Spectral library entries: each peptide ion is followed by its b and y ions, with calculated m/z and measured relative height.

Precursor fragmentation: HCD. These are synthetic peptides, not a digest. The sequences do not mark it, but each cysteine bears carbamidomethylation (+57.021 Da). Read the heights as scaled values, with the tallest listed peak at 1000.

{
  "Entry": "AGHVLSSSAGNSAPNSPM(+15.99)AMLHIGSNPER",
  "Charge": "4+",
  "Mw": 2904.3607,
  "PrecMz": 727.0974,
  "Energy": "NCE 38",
  "mz": [129.0659, 175.1190, 266.1248, 365.1932, 401.2143, 434.2196, 455.2305, 478.2773, 491.2411, 515.2573, 534.7571, 565.3093, 602.2892, 613.2943, 652.3413, 659.3107, 686.3290, 734.8554, 739.3734, 772.3948, 778.3714, 810.4105, 835.3929, 867.4319, 883.9193, 909.4537, 1022.5378],
  "rel": [149, 588, 927, 653, 307, 82, 113, 515, 49, 108, 186, 242, 90, 65, 108, 1000, 146, 347, 225, 600, 207, 185, 141, 234, 308, 771, 290],
  "ann": ["b2", "y1", "b3", "b4", "y3", "b10 2+", "y8 2+", "b5", "b11 2+", "y4", "b12 2+", "b6", "y5", "y17 3+", "b7", "y6", "y12 2+", "y13 2+", "b8", "y7", "y14 2+", "b9", "y15 2+", "b10", "y16 2+", "y8", "y9"]
}

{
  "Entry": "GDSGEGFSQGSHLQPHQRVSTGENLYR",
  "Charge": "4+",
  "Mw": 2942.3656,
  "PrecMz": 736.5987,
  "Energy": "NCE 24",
  "mz": [173.0557, 175.1190, 260.0877, 317.1092, 446.1518, 503.1732, 519.6025, 645.6696, 650.2416, 693.6875, 694.3519, 731.6738, 765.3843, 778.9000, 814.4072, 833.4143, 876.4285, 895.4357, 924.4464, 968.0008],
  "rel": [75, 21, 54, 27, 99, 21, 22, 30, 41, 110, 260, 78, 422, 124, 234, 1000, 173, 229, 191, 25],
  "ann": ["b2", "y1", "b3", "b4", "b5", "b6", "y13 3+", "y16 3+", "b7", "y18 3+", "y5", "b21 3+", "y20 3+", "y13 2+", "y21 3+", "y22 3+", "y23 3+", "y24 3+", "y25 3+", "y16 2+"]
}

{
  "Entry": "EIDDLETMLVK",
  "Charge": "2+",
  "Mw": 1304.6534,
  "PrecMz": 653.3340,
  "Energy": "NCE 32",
  "mz": [147.1128, 243.1339, 246.1812, 358.1609, 359.2653, 417.2437, 473.1878, 490.3058, 591.3535, 720.3961, 833.4801, 948.5070, 1063.5339],
  "rel": [599, 345, 358, 93, 162, 79, 128, 194, 556, 980, 388, 349, 1000],
  "ann": ["y1", "b2", "y2", "b3", "y3", "y7 2+", "b4", "y4", "y5", "y6", "y7", "y8", "y9"]
}

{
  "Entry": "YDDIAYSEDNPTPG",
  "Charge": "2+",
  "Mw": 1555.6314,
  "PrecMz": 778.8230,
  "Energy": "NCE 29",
  "mz": [173.0921, 274.1397, 279.0975, 371.1925, 394.1245, 507.2086, 578.2457, 741.3090, 816.3370, 1186.4535],
  "rel": [1000, 28, 59, 49, 268, 28, 110, 57, 34, 34],
  "ann": ["y2", "y3", "b2", "y4", "b3", "b4", "b5", "b6", "y8", "b10"]
}

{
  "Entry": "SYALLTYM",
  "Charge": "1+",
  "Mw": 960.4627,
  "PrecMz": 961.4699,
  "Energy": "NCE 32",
  "mz": [150.0583, 251.1026, 313.1216, 322.1397, 414.1693, 435.2238, 548.3079, 649.3555],
  "rel": [10, 360, 122, 1000, 29, 197, 39, 22],
  "ann": ["y1", "b2", "y2", "b3", "y3", "b4", "b5", "b6"]
}

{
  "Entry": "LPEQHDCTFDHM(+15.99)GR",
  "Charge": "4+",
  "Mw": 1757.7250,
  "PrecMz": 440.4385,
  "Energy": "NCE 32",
  "mz": [175.1190, 211.1441, 232.1404, 258.6210, 316.1345, 340.1867, 379.1758, 389.6687, 431.1696, 440.6845, 473.8558, 516.2347, 516.8700, 520.2078, 549.2209, 577.7213, 631.2617, 646.2508, 710.2801, 774.8013, 778.3301, 879.3777, 880.3618, 1039.4084, 1154.4353],
  "rel": [292, 106, 991, 773, 212, 36, 642, 299, 400, 70, 43, 936, 180, 375, 1000, 497, 683, 876, 91, 314, 428, 179, 81, 164, 190],
  "ann": ["y1", "b2", "y2", "y4 2+", "y5 2+", "b3", "y3", "y6 2+", "y10 3+", "b7 2+", "y11 3+", "y4", "y12 3+", "y8 2+", "y13 3+", "y9 2+", "y5", "y10 2+", "y11 2+", "y12 2+", "y6", "y7", "b7", "y8", "y9"]
}

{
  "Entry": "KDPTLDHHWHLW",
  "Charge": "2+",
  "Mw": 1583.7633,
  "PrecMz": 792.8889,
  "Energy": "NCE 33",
  "mz": [205.0972, 244.1292, 318.1812, 341.1819, 442.2296, 455.2401, 458.2223, 472.7329, 565.7725, 572.2778, 622.8016, 634.3020, 641.3195, 670.3406, 671.3280, 690.8440, 728.8415, 778.3784, 807.3995, 915.4373, 944.4584, 1030.4642, 1130.5377, 1143.5482, 1244.5959, 1267.5967, 1341.6487, 1456.6757],
  "rel": [781, 1000, 830, 119, 68, 986, 39, 75, 114, 79, 110, 695, 344, 307, 956, 360, 76, 383, 279, 380, 302, 163, 274, 87, 84, 55, 190, 62],
  "ann": ["y1", "b2", "y2", "b3", "b4", "y3", "y6 2+", "b8 2+", "b9 2+", "y8 2+", "y9 2+", "b10 2+", "y4", "b6", "y10 2+", "b11 2+", "y11 2+", "y5", "b7", "y6", "b8", "y7", "b9", "y8", "y9", "b10", "y10", "y11"]
}

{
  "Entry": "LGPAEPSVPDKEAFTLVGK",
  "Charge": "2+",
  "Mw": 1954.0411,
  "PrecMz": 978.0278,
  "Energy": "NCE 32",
  "mz": [147.1128, 204.1343, 268.1656, 303.2027, 339.2027, 416.2867, 468.2453, 517.3344, 602.8323, 664.4028, 744.4089, 751.3985, 770.3881, 808.9302, 864.4825, 892.9751, 921.4858, 963.4782, 992.5775, 1107.6045, 1204.6572, 1303.7256, 1390.7577, 1487.8104, 1616.8530],
  "rel": [101, 295, 182, 231, 160, 100, 395, 125, 100, 47, 491, 238, 53, 50, 94, 210, 127, 65, 161, 45, 751, 68, 98, 1000, 78],
  "ann": ["y1", "y2", "b3", "y3", "b4", "y4", "b5", "y5", "y11 2+", "y6", "y14 2+", "b8", "b15 2+", "y15 2+", "y8", "y17 2+", "y18 2+", "b10", "y9", "y10", "y11", "y12", "y13", "y14", "y15"]
}

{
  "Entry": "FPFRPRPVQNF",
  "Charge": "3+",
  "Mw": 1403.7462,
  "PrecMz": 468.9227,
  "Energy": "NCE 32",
  "mz": [166.0863, 245.1284, 280.1292, 401.2296, 449.7560, 499.2902, 507.2856, 548.2980, 563.3195, 580.8198, 604.3090, 620.3409, 629.3462, 760.4100, 801.4518, 857.4628],
  "rel": [732, 66, 42, 120, 25, 340, 58, 95, 750, 203, 35, 1000, 1000, 23, 27, 55],
  "ann": ["y1", "b2", "y2", "b6 2+", "b7 2+", "b8 2+", "y8 2+", "b4", "b9 2+", "y9 2+", "y5", "b10 2+", "y10 2+", "y6", "b6", "y7"]
}

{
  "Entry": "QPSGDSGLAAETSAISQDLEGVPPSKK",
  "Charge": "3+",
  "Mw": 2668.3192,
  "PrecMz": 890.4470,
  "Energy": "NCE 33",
  "mz": [147.1128, 226.1186, 275.2078, 313.1506, 362.2398, 459.2926, 535.2980, 556.3453, 642.8433, 655.4138, 699.3854, 712.4352, 734.9039, 742.3366, 778.4199, 813.3737, 828.9438, 841.4778, 893.4651, 928.9836, 954.5618, 964.5022, 1013.4534, 1021.0443, 1049.5549, 1069.5887, 1093.0709, 1197.6473, 1222.6112, 1272.5702, 1284.6794, 1397.7634, 1555.8326, 1656.8802],
  "rel": [25, 23, 14, 8, 14, 70, 7, 1000, 29, 17, 13, 82, 9, 19, 12, 23, 18, 56, 19, 26, 47, 44, 18, 11, 26, 69, 20, 41, 8, 16, 173, 48, 25, 12],
  "ann": ["y1", "b2", "y2", "b3", "y3", "y4", "y10 2+", "y5", "y12 2+", "y6", "y13 2+", "y7", "y14 2+", "b8", "y15 2+", "b9", "y16 2+", "y8", "y17 2+", "y18 2+", "y9", "y19 2+", "b11", "y20 2+", "y21 2+", "y10", "y22 2+", "y11", "y25 2+", "b14", "y12", "y13", "y15", "y16"]
}

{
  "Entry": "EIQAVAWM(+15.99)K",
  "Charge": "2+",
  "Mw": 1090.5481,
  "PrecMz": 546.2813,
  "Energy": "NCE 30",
  "mz": [147.1128, 243.1339, 276.1360, 294.1482, 325.6702, 371.1925, 425.2180, 442.2296, 480.2275, 541.2980, 551.2646, 650.3331, 721.3702, 849.4287],
  "rel": [77, 135, 43, 338, 55, 135, 116, 86, 386, 12, 1000, 500, 722, 353],
  "ann": ["y1", "b2", "y4 2+", "y2", "y5 2+", "b3", "y7 2+", "b4", "y3", "b5", "y4", "y5", "y6", "y7"]
}

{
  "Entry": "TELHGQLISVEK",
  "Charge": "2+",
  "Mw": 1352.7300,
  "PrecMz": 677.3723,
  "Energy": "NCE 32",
  "mz": [147.1128, 231.0975, 276.1554, 344.1816, 375.2238, 390.2060, 462.2558, 481.2405, 490.2640, 505.7851, 538.2620, 562.3271, 575.3399, 626.8484, 666.3206, 688.4240, 779.4046, 816.4825, 873.5040, 892.4887, 979.5208, 1010.5629, 1078.5891, 1123.6470, 1207.6317],
  "rel": [368, 627, 372, 69, 172, 35, 438, 263, 57, 1000, 93, 363, 140, 79, 270, 112, 321, 97, 918, 223, 145, 337, 61, 111, 108],
  "ann": ["y1", "b2", "y2", "b3", "y3", "b7 2+", "y4", "b4", "b9 2+", "y9 2+", "b5", "y10 2+", "y5", "y11 2+", "b6", "y6", "b7", "y7", "y8", "b8", "b9", "y9", "b10", "y10", "b11"]
}